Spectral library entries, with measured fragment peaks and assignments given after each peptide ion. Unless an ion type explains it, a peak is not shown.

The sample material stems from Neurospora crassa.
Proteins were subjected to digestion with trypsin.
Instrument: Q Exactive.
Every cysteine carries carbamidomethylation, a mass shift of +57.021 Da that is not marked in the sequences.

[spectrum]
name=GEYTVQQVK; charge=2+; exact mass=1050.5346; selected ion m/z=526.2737
m/z=101.071; rel_int=7; ann=imm Q | m/z=102.056; rel_int=8; ann=imm E | m/z=129.103; rel_int=14; ann=y1-H2O | m/z=130.087; rel_int=7; ann=y1-NH3 | m/z=136.076; rel_int=100; ann=imm Y | m/z=147.113; rel_int=14; ann=y1 | m/z=159.077; rel_int=31; ann=a2 | m/z=173.129; rel_int=7; ann=internal TV-CO |
m/z=183.113; rel_int=1; ann=internal TV-H2O | m/z=187.072; rel_int=22; ann=b2 | m/z=200.139; rel_int=1; ann=internal VQ-CO | m/z=201.124; rel_int=4; ann=internal TV | m/z=228.135; rel_int=14; ann=internal VQ | m/z=237.124; rel_int=11; ann=internal YT-CO | m/z=246.182; rel_int=7; ann=y2 | m/z=247.109; rel_int=10; ann=internal YT-H2O |
m/z=257.126; rel_int=11; ann=internal QQ | m/z=265.118; rel_int=7; ann=internal YT | m/z=311.172; rel_int=2; ann=internal TVQ-H2O | m/z=329.183; rel_int=5; ann=internal TVQ | m/z=350.136; rel_int=2; ann=b3 | m/z=356.194; rel_int=11; ann=internal VQQ | m/z=356.229; rel_int=9; ann=y3-H2O | m/z=357.213; rel_int=11; ann=y3-NH3 |
m/z=374.241; rel_int=7; ann=y3 | m/z=433.173; rel_int=4; ann=b4-H2O | m/z=457.241; rel_int=6; ann=internal TVQQ | m/z=484.290; rel_int=10; ann=y4-H2O | m/z=485.274; rel_int=16; ann=y4-NH3 | m/z=492.248; rel_int=1; ann=internal YTVQ | m/z=502.302; rel_int=12; ann=y4 | m/z=601.369; rel_int=20; ann=y5 |
m/z=702.416; rel_int=22; ann=y6 | m/z=847.464; rel_int=3; ann=y7-H2O | m/z=865.481; rel_int=8; ann=y7
How sure: 0.99